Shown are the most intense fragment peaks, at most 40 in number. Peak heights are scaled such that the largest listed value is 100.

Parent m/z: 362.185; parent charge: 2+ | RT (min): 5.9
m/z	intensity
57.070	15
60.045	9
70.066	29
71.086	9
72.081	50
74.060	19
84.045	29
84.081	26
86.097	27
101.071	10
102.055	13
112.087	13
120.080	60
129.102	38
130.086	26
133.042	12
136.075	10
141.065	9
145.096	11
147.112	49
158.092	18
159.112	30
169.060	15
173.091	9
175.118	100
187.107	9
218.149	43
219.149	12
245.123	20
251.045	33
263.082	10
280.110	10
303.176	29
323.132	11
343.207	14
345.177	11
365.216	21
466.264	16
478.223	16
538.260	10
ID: EGATFAK (confidence 0.98)
PTMs: none
Chemical formula: C32H50N8O11
Calculated monoisotopic mass: 722.3599 Da
Matched intensity: 39%
Source protein: histidine kinase (NITMOv2_0569, A0A0K2G7U8)
Organism: Nitrospira moscoviensis
Marked peaks: 74.06 is Imm-T | 84.05 is Imm-E-H2O | 84.08 is Imm-K-NH3 | 102.06 is a1 | 120.08 is Imm-F | 129.10 is y1-H2O | 130.09 is y1-NH3 | 147.11 is y1 | 169.06 is b2-H2O | 218.15 is y2 | 365.22 is y3 | 466.26 is y4

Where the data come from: The sample material stems from Nitrospira moscoviensis. The protease here was trypsin. Analysis was carried out on Q Exactive.